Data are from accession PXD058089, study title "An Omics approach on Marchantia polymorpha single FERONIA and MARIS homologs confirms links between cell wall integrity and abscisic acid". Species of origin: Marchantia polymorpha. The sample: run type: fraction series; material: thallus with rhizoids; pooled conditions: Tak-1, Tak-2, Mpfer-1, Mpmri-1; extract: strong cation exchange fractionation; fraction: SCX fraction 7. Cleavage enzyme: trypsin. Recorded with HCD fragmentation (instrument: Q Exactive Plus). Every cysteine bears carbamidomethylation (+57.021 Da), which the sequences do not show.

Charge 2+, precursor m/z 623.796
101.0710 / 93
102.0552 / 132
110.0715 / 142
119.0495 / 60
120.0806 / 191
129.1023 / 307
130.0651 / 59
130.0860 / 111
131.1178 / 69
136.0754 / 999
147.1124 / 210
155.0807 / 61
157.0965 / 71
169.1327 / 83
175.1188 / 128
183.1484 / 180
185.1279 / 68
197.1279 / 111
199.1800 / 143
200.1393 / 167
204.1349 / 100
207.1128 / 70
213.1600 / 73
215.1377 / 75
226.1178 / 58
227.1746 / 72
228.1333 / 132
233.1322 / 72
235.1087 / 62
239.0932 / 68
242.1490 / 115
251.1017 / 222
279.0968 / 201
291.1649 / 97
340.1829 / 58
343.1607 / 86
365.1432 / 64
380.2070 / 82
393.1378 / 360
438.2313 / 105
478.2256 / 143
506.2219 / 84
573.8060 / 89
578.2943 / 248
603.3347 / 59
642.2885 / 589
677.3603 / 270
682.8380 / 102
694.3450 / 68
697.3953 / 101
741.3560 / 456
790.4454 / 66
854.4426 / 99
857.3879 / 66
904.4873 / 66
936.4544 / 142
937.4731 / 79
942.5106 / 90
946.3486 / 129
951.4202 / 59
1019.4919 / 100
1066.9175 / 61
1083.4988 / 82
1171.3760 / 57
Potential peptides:
1. YDNLVGM[Oxidation]FSGK (very likely)
Mods: oxidation on M7; Formula: C55H83N13O18S; Calculated monoisotopic mass: 1245.5700 Da; Matched intensity: 65%; Cleavages seen: 9 of 10; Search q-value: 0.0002; Source protein: Histidine--tRNA ligase, cytoplasmic (AXG93_3415s1320, A0A176WGV7); Protein positions: 862-872; Taxon: Marchantia polymorpha; Neutral mass: 1245.577 Da
Ions assigned:
101.0710 / 93 [unassigned]
102.0552 / 132 [unassigned]
110.0715 / 142 [unassigned]
119.0495 / 60 [unassigned]
120.0806 / 191 [imm(F)]
129.1023 / 307 [y1-H2O]
130.0651 / 59 [unassigned]
130.0860 / 111 [y1-NH3]
131.1178 / 69 [unassigned]
136.0754 / 999 [imm(Y)]
147.1124 / 210 [y1]
155.0807 / 61 [unassigned]
157.0965 / 71 [internal VG]
169.1327 / 83 [unassigned]
175.1188 / 128 [unassigned]
183.1484 / 180 [unassigned]
185.1279 / 68 [unassigned]
197.1279 / 111 [unassigned]
199.1800 / 143 [unassigned]
200.1393 / 167 [internal NL-CO]
204.1349 / 100 [y2]
207.1128 / 70 [internal FS-CO]
213.1600 / 73 [internal LV]
215.1377 / 75 [unassigned]
226.1178 / 58 [unassigned]
227.1746 / 72 [unassigned]
228.1333 / 132 [internal NL]
233.1322 / 72 [unassigned]
235.1087 / 62 [internal FS]
239.0932 / 68 [unassigned]
242.1490 / 115 [unassigned]
251.1017 / 222 [a2]
279.0968 / 201 [b2]
291.1649 / 97 [y3]
340.1829 / 58 [unassigned]
343.1607 / 86 [internal DNL]
365.1432 / 64 [a3]
380.2070 / 82 [unassigned]
393.1378 / 360 [b3]
438.2313 / 105 [y4]
478.2256 / 143 [a4]
506.2219 / 84 [b4]
573.8060 / 89 [unassigned]
578.2943 / 248 [y6-CH4SO]
603.3347 / 59 [unassigned]
642.2885 / 589 [y6]
677.3603 / 270 [y7-CH4SO]
682.8380 / 102 [unassigned]
694.3450 / 68 [unassigned]
697.3953 / 101 [unassigned]
741.3560 / 456 [y7]
790.4454 / 66 [y8-CH4SO]
854.4426 / 99 [y8]
857.3879 / 66 [unassigned]
904.4873 / 66 [y9-CH4SO]
936.4544 / 142 [unassigned]
937.4731 / 79 [unassigned]
942.5106 / 90 [unassigned]
946.3486 / 129 [unassigned]
951.4202 / 59 [unassigned]
1019.4919 / 100 [unassigned]
1066.9175 / 61 [unassigned]
1083.4988 / 82 [y10]
1171.3760 / 57 [unassigned]